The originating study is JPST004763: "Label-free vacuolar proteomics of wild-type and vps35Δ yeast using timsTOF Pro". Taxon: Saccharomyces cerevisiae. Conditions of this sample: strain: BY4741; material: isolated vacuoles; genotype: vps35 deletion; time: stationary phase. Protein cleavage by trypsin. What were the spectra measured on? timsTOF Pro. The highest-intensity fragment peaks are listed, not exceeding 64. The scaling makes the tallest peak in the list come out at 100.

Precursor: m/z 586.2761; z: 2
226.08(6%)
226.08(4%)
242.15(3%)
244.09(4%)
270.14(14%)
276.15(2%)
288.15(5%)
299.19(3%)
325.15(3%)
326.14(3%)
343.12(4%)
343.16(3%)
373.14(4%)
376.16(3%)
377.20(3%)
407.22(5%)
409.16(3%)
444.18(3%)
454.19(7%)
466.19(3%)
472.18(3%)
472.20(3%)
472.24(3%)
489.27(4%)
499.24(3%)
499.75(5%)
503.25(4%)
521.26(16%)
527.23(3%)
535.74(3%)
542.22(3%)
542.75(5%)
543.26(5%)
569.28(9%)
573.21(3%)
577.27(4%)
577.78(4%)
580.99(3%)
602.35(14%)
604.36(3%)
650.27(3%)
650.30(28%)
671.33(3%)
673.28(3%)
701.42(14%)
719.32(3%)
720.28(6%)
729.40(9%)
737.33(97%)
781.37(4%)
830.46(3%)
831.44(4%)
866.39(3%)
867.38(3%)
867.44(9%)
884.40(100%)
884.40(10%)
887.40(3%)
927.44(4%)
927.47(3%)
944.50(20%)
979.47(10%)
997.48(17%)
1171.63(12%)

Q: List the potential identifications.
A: SSLFSESGTEK, 0.99

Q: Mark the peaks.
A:
270.14,b3-H2O
276.15,y2
288.15,b3
377.20,y3
499.24,y9++
503.25,y5-H2O
521.26,y5
577.27,precursor-H2O++
577.78,precursor-H2O++ isotope
650.30,y6
719.32,y7-H2O
737.33,y7
866.39,y8-H2O
867.38,y8-NH3
884.40,y8
979.47,y9-H2O
997.48,y9